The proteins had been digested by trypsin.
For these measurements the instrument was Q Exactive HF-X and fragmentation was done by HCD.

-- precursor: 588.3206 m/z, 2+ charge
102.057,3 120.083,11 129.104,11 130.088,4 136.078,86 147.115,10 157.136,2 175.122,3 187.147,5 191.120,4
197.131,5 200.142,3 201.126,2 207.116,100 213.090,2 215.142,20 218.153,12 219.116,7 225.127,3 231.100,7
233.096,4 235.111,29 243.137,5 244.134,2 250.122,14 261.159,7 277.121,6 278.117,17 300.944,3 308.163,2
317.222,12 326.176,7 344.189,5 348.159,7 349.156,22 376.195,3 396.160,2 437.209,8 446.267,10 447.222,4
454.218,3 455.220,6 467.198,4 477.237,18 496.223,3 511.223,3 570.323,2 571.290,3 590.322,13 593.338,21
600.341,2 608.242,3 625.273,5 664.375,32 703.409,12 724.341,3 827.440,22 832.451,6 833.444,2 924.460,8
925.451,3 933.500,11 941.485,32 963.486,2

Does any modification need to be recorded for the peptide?
Modifications to report: none.

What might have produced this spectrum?
ELTELISENK (prob. 99%)

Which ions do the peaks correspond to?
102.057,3 [a1] 120.083,11 [unassigned] 129.104,11 [y1-H2O] 130.088,4 [y1-NH3] 136.078,86 [unassigned] 147.115,10 [y1] 157.136,2 [unassigned] 175.122,3 [unassigned] 187.147,5 [unassigned] 191.120,4 [unassigned]
197.131,5 [unassigned] 200.142,3 [unassigned] 201.126,2 [unassigned] 207.116,100 [unassigned] 213.090,2 [unassigned] 215.142,20 [a2] 218.153,12 [unassigned] 219.116,7 [unassigned] 225.127,3 [b2-H2O] 231.100,7 [unassigned]
233.096,4 [unassigned] 235.111,29 [unassigned] 243.137,5 [b2] 244.134,2 [y2-NH3] 250.122,14 [unassigned] 261.159,7 [y2] 277.121,6 [unassigned] 278.117,17 [unassigned] 300.944,3 [unassigned] 308.163,2 [unassigned]
317.222,12 [unassigned] 326.176,7 [b3-H2O] 344.189,5 [b3] 348.159,7 [unassigned] 349.156,22 [unassigned] 376.195,3 [unassigned] 396.160,2 [unassigned] 437.209,8 [unassigned] 446.267,10 [unassigned] 447.222,4 [unassigned]
454.218,3 [unassigned] 455.220,6 [b4-H2O] 467.198,4 [unassigned] 477.237,18 [y4] 496.223,3 [unassigned] 511.223,3 [unassigned] 570.323,2 [unassigned] 571.290,3 [unassigned] 590.322,13 [y5] 593.338,21 [unassigned]
600.341,2 [unassigned] 608.242,3 [unassigned] 625.273,5 [unassigned] 664.375,32 [unassigned] 703.409,12 [y6] 724.341,3 [unassigned] 827.440,22 [unassigned] 832.451,6 [y7] 833.444,2 [unassigned] 924.460,8 [unassigned]
925.451,3 [unassigned] 933.500,11 [y8] 941.485,32 [unassigned] 963.486,2 [unassigned]
Likely co-fragmented peptide: AYNYAFEVAK (2+, m/z 588.30): y2 218.153, b2 235.111, y3 317.222, b3 349.156, y4 446.267, y5 593.338, y6 664.375, y7 827.440, y8 941.485